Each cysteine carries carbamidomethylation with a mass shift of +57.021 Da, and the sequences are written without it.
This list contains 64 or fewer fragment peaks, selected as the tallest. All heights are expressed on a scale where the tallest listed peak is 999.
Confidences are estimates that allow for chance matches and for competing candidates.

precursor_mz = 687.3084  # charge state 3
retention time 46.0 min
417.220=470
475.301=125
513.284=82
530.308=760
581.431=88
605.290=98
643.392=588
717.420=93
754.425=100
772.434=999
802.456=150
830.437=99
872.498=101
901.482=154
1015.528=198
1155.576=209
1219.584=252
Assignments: 417.220 [y3 +NQR]; 530.308 [y4 +L]; 643.392 [y5 +I]; 772.434 [y6 +E]; 901.482 [y7 +E]; 1015.528 [y8 +N]; 1219.584 [y10 +GM[Oxidation]]; 513.284 [y4-NH3]; 754.425 [y6-H2O]; 1155.576 [y10-CH4SO]
Peptide matches: {"NFFDWMGM[Oxidation]NEEILNQR": "highly likely", "NFFDWM[Oxidation]GMNEEILNQR": "less likely"}
The fragments leave the site open.
Precursor error: +5.1 ppm
Explained intensity: 83%
Bonds covered: 7 of 15
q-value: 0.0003
Protein match: Protein TIC 214 (TIC214, P56785)
Taxon: Arabidopsis thaliana
Precursor neutral mass: 2058.903 Da
Residues whose order the peaks leave open: N1-M6, G7-M8, N14-R16

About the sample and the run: Sample source (organism): Arabidopsis thaliana. The sample: strain: Col-0; time: 2.5 weeks growth; medium: soil, 16 hour photoperiod. The digestion used trypsin. Source instrument: Q Exactive.